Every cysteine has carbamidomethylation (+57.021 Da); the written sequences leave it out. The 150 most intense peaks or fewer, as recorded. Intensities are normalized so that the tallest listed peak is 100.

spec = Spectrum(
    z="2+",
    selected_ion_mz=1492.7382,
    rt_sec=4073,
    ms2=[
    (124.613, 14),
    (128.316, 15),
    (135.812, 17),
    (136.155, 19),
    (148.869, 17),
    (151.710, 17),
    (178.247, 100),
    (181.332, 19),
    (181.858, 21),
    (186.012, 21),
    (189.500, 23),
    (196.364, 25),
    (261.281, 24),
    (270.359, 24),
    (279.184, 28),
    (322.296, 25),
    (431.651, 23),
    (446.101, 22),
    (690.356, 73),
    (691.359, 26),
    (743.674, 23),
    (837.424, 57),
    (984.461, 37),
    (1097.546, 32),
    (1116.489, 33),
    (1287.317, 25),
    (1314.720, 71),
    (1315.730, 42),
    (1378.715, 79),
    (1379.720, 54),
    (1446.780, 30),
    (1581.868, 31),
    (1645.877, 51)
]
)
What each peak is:
- 690.356: y6
- 691.359: y6 isotope
- 837.424: y7
- 984.461: y8
- 1097.546: y9
- 1116.489: b12-H2O
- 1314.720: y12-CH4SO
- 1315.730: y12-CH4SO isotope
- 1378.715: y12
- 1379.720: y12 isotope
- 1581.868: y15-CH4SO
- 1645.877: y15
Candidate peptides:
1. DGTNVLDFGTGGGFPGIPLAIM(+15.99)FPNANFK at M+1 - 50%
2. DGTDVLDFGTGGGFPGIPLAIM(+15.99)FPNANFK - 10%
3. another sequence or form - 40%
The fragments do not clearly separate these candidates.

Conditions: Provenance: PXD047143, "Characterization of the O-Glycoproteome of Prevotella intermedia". organism=Prevotella intermedia ATCC 25611 = DSM 20706. Experimental condition: strain: ATCC 25611. Proteins were digested with trypsin. The data come from Orbitrap Fusion Lumos.